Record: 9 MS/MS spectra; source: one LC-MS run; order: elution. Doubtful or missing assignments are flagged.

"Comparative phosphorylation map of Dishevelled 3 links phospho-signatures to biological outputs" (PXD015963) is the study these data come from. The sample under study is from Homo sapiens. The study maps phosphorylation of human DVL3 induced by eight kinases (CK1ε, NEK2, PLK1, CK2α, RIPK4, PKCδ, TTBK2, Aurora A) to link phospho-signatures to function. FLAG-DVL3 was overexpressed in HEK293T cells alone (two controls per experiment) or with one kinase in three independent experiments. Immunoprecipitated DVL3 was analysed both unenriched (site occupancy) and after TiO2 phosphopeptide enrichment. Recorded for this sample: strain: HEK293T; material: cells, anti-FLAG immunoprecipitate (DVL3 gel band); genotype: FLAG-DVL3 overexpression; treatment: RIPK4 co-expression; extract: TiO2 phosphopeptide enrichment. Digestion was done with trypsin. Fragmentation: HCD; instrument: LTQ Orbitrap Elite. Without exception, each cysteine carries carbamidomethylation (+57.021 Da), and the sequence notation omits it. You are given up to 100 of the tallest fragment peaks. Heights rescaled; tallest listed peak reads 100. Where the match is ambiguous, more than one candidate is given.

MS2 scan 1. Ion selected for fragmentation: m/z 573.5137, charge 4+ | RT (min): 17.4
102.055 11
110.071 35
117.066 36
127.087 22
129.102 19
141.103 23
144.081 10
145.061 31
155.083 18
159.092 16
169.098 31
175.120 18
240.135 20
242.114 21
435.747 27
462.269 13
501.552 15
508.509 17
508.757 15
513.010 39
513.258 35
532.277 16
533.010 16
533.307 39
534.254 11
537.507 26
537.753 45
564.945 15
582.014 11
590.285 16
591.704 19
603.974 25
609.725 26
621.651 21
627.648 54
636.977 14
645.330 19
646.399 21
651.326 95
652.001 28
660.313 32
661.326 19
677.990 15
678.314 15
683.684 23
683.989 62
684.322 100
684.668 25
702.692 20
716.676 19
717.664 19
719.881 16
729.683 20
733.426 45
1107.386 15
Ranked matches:
* SGPAAS[Phospho]EHSHRSHHSLASSLR	40%
* SGPAASEHS[Phospho]HRSHHSLASSLR	30%
* SGPAASEHSHRS[Phospho]HHSLASSLR	20%
Positional isomers that this scan does not fully resolve.
Interpreted peaks (best match):
mz,ion
175.120,y1
462.269,y4
533.307,y5
646.399,y6
733.426,y7
435.747,y8++
660.313,y17+++
683.989,y18+++
537.507,y19++++
145.061,b2
242.114,b3
117.066,a2
240.135,internal PAA
102.055,immonium E
110.071,immonium H
537.753,y19++++ M+1
684.322,y18+++ M+1

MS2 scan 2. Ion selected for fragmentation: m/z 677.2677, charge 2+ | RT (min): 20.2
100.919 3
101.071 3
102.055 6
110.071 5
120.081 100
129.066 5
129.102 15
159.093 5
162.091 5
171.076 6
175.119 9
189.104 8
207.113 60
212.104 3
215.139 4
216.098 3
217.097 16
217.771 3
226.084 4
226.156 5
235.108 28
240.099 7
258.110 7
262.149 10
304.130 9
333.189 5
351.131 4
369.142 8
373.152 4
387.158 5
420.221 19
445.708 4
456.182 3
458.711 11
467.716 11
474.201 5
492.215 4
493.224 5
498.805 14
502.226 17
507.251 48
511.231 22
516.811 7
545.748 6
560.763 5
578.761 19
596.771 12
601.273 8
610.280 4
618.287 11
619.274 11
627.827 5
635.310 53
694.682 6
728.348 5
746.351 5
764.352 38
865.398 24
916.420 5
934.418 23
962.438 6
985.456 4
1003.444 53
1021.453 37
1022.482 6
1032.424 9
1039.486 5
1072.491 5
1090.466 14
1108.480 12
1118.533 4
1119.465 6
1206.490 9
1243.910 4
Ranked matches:
* FSSS[Phospho]TEQSSASR	98%
Chemical formula: C50H81N16O26P
Interpreted peaks:
mz,ion
175.119,y1
262.149,y2
333.189,y3
420.221,y4
507.251,y5
635.310,y6
764.352,y7
865.398,y8
235.108,b2
618.287,y6-NH3
746.351,y7-H2O
934.418,y9-H3PO4
467.716,y9-H3PO4++
1021.453,y10-H3PO4
511.231,y10-H3PO4++
1108.480,y11-H3PO4
217.097,b2-H2O
304.130,b3-H2O
492.215,b5-H3PO4
207.113,a2
216.098,internal QS
240.099,internal EQ-H2O
258.110,internal EQ
101.071,immonium Q
102.055,immonium E
120.081,immonium F

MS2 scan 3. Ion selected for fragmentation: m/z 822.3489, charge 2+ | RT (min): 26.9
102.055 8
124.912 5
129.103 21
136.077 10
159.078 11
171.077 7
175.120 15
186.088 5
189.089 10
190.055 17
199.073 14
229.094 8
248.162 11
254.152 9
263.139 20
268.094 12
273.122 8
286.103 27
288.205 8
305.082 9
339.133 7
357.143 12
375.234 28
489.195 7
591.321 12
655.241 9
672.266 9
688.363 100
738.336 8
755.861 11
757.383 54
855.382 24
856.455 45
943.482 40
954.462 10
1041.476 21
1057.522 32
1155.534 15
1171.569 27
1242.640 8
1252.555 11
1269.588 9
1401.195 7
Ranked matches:
* ESSANNSVS[Phospho]PSESLR	99%
Chemical formula: C61H103N20O31P
Interpreted peaks:
mz,ion
175.120,y1
288.205,y2
375.234,y3
591.321,y5
688.363,y6
1041.476,y9
489.195,b5
757.383,y7-H3PO4
856.455,y8-H3PO4
943.482,y9-H3PO4
1057.522,y10-H3PO4
1171.569,y11-H3PO4
199.073,b2-H2O
286.103,b3-H2O
357.143,b4-H2O
672.266,b7-H2O
102.055,a1
189.089,a2
159.078,internal SA
186.088,internal AN
229.094,internal NN
273.122,internal SAN

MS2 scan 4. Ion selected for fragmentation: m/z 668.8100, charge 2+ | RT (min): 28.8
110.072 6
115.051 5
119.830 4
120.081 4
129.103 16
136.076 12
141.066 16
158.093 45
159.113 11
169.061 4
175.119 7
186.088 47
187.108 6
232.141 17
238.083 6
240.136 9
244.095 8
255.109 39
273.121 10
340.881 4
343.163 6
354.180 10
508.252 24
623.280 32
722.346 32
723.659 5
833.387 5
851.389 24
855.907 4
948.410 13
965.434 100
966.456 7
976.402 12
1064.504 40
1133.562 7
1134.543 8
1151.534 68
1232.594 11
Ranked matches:
* NASVNEVDFEGR	99%
Chemical formula: C55H85N17O22
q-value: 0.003
Interpreted peaks:
mz,ion
175.119,y1
232.141,y2
508.252,y4
623.280,y5
722.346,y6
851.389,y7
965.434,y8
1064.504,y9
1151.534,y10
186.088,b2
273.121,b3
833.387,y7-H2O
948.410,y8-NH3
169.061,b2-NH3
255.109,b3-H2O
354.180,b4-H2O
158.093,a2
159.113,internal SV-CO
187.108,internal SV
244.095,internal NE
343.163,internal VNE
120.081,immonium F

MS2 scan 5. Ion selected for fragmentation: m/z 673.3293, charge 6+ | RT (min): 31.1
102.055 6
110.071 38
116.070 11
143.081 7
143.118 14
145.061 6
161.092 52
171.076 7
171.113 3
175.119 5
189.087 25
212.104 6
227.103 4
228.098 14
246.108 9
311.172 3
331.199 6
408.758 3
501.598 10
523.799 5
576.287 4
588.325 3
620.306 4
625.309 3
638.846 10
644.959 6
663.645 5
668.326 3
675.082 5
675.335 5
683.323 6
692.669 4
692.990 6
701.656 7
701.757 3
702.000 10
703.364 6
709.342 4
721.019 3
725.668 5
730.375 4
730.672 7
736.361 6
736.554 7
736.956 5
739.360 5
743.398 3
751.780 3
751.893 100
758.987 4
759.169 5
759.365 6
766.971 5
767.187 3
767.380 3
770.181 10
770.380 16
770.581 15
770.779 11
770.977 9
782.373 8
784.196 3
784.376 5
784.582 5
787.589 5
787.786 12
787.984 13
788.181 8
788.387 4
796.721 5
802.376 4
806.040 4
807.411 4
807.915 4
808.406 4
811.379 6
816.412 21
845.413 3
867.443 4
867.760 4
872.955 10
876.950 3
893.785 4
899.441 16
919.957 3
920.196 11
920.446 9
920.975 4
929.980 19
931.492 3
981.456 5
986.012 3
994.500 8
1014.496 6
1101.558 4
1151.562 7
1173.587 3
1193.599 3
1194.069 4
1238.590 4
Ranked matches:
* TSGIGDSRPPSFHPNVSSSHENLEPETETESVVSLRR	90%
Chemical formula: C169H268N52O63
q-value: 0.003
Interpreted peaks:
mz,ion
175.119,y1
408.758,y7++
523.799,y9++
588.325,y10++
638.846,y11++
703.364,y12++
751.893,y13++
501.598,y13+++
816.412,y14++
872.955,y15++
929.980,y16++
994.500,y17++
899.441,y24+++
189.087,b2
246.108,b3
683.323,b20+++
807.411,y14-H2O++
920.975,y16-H2O++
171.076,b2-H2O
228.098,b3-H2O
161.092,a2
143.118,internal GI-CO
145.061,internal SG
171.113,internal GI
212.104,internal PN
227.103,internal EP
311.172,internal PNV
102.055,immonium E
110.071,immonium H
807.915,y14-H2O++ M+1

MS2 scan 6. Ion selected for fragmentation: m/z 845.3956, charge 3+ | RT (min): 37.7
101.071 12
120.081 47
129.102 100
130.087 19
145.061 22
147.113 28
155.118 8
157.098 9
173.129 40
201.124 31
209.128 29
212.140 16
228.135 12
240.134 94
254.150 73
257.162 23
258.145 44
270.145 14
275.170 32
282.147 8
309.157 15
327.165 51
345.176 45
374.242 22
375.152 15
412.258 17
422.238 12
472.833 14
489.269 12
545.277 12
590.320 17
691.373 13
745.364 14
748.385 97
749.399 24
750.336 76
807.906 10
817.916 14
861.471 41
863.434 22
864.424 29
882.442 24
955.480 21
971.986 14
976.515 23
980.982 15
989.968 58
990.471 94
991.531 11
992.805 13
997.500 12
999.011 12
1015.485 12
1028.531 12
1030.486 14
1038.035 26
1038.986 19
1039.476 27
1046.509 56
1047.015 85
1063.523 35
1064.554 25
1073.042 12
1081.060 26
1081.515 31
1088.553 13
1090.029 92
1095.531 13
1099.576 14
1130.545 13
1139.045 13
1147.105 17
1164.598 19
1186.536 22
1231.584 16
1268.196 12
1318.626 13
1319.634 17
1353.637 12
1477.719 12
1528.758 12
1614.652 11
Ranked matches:
* GSLSLS[Phospho]FEREPSTSDLGTTDVQK	90%
* GSLSLSFEREPS[Phospho]TSDLGTTDVQK	5%
Positional isomers that this scan does not fully resolve.
Chemical formula: C103H169N28O44P
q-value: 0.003
Interpreted peaks (best match):
mz,ion
147.113,y1
275.170,y2
374.242,y3
489.269,y4
590.320,y5
691.373,y6
748.385,y7
861.471,y8
1063.523,y10
1164.598,y11
1477.719,y14
145.061,b2
258.145,b3
345.176,b4
1186.536,b10
129.102,y1-H2O
130.087,y1-NH3
257.162,y2-H2O
422.238,y8-H2O++
1046.509,y10-NH3
989.968,y18-H3PO4++
1090.029,y20-H3PO4++
240.134,b3-H2O
327.165,b4-H2O
1039.476,b9-H2O
1088.553,b10-H3PO4
1081.515,b21-H3PO4++
173.129,internal SL-CO
201.124,internal SL
228.135,internal VQ
375.152,internal GTTD
101.071,immonium Q
120.081,immonium F
990.471,y18-H3PO4++ M+1

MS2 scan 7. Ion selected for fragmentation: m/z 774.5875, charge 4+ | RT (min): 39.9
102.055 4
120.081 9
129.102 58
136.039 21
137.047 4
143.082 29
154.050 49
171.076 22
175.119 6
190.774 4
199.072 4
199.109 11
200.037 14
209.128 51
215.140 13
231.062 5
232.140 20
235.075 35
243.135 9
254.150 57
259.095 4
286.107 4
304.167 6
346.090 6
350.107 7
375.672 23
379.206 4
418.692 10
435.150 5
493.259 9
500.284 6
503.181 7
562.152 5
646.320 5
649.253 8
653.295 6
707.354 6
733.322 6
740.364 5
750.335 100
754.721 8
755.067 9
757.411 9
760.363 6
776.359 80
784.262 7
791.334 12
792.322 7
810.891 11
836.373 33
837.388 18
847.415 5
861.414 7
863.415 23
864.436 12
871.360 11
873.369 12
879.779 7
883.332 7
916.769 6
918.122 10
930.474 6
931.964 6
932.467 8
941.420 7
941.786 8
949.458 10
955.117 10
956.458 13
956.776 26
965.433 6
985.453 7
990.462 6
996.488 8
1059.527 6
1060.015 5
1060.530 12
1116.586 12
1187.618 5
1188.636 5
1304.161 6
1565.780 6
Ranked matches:
* SM[Oxidation]DQDFGVVKEEIS[Phospho]DDNARLPCFNGR	80%
* S[Phospho]M[Oxidation]DQDFGVVKEEISDDNARLPCFNGR	10%
Positional isomers that this scan does not fully resolve.
Interpreted peaks (best match):
mz,ion
175.119,y1
232.140,y2
493.259,y4
750.335,y6
375.672,y6++
863.415,y7
235.075,b2
350.107,b3
733.322,y6-NH3
792.322,y13-H2O++
171.076,b2-CH4SO
304.167,internal FGV
102.055,immonium E
120.081,immonium F

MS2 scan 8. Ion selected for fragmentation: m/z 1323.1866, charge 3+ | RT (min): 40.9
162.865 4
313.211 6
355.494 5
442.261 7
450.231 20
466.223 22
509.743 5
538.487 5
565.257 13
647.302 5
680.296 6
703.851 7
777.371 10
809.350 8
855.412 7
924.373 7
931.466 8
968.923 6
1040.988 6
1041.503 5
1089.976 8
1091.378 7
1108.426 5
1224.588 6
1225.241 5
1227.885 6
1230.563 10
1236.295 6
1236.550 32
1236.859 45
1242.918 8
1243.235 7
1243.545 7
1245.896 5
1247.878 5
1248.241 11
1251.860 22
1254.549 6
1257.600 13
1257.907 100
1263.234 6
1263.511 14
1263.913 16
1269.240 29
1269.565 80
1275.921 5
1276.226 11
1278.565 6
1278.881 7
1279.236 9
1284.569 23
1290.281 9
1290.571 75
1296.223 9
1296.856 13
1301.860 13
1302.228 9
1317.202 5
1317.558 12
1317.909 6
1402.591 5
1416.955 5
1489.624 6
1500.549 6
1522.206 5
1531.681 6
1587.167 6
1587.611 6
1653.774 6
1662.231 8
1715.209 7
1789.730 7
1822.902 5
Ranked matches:
* RREPGGYDSSSTLM[Oxidation]SS[Phospho]ELETTSFFDS[Phospho]DEDDSTSR	35%
* RREPGGYDSSSTLM[Oxidation]S[Phospho]SELETTSFFDS[Phospho]DEDDSTSR	25%
* RREPGGYDSSSTLM[Oxidation]SSELETTS[Phospho]FFDS[Phospho]DEDDSTSR	5%
* RREPGGYDSSSTLM[Oxidation]SSELET[Phospho]TSFFDS[Phospho]DEDDSTSR	5%
Positional isomers that this scan does not fully resolve.
Interpreted peaks (best match):
mz,ion
450.231,y4
565.257,y5
680.296,y6
809.350,y7
924.373,y8
1091.378,y9
1500.549,y12
313.211,b2
442.261,b3
466.223,b8++
509.743,b9++
647.302,b12++
703.851,b13++
777.371,b14++
1089.976,b19++
1108.426,y10-H3PO4
1789.730,b16-H2O
1040.988,b19-H3PO4++
1301.860,precursor-CH4SO+++
1317.202,precursor-H2O+++

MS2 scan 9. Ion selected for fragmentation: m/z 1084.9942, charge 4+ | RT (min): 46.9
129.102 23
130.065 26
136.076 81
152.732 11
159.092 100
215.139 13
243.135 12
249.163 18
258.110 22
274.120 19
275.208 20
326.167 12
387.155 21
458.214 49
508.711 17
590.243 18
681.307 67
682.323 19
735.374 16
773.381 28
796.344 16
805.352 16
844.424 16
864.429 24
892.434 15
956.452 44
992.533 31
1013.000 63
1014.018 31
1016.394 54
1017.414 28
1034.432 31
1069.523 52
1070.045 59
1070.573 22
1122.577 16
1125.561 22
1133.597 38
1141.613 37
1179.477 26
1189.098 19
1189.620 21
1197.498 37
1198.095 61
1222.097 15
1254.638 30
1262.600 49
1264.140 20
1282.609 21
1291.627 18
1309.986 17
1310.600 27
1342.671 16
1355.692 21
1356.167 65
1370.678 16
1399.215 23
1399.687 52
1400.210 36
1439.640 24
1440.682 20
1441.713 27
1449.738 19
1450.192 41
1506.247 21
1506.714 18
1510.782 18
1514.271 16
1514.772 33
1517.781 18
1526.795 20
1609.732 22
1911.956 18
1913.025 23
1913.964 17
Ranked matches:
* DWRPGS[Phospho]PGTYLETSWEEQLLEQQEYLEKEMEEAKK	85%
Chemical formula: C188H283N46O68PS
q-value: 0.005
Interpreted peaks:
mz,ion
275.208,y2
735.374,y6
864.429,y7
956.452,y15++
1013.000,y16++
1069.523,y17++
1198.095,y19++
1262.600,y20++
458.214,b3
129.102,y1-H2O
1189.098,y19-H2O++
1440.682,y23-H2O++
681.307,b6-H3PO4
1016.394,b9-H2O
508.711,b9-H2O++
1179.477,b10-H2O
590.243,b10-H2O++
805.352,b14-H2O++
274.120,a2
387.155,internal EEQ
136.076,immonium Y
159.092,immonium W